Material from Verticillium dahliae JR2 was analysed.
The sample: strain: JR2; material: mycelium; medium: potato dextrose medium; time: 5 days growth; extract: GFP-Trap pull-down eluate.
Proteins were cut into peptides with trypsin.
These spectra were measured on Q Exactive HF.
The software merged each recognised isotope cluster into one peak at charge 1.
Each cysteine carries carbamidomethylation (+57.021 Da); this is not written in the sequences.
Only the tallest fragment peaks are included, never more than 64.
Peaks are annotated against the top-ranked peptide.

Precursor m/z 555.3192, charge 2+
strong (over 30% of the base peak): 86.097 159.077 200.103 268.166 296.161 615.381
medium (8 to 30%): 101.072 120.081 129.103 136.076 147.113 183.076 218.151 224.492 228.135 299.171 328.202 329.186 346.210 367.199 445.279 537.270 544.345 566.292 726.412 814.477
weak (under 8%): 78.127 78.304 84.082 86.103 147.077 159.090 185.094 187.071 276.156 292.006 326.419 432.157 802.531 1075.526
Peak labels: 147.113 y1; 218.151 y2; 346.210 y3; 445.279 y4; 544.345 y5; 615.381 y6; 814.477 y8; 183.076 b2; 296.161 b3; 367.199 b4; 566.292 b6; 129.103 y1-H2O; 329.186 y3-NH3; 726.412 y7-NH3; 268.166 a3; 200.103 internal-AQ; 228.135 internal-VQ; 299.171 internal-QAV; 84.082 imm K-NH3; 86.097 imm L/I; 101.072 imm Q
Likeliest peptide: [Gln->pyro-Glu]-QAIAQAVVQAK, 0.99
Chemical formula: C49H84N14O15
Bond coverage: 9 of 10
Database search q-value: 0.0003
Neutral mass: 1108.624 Da
Order not fixed by the main ion series: Q1-A2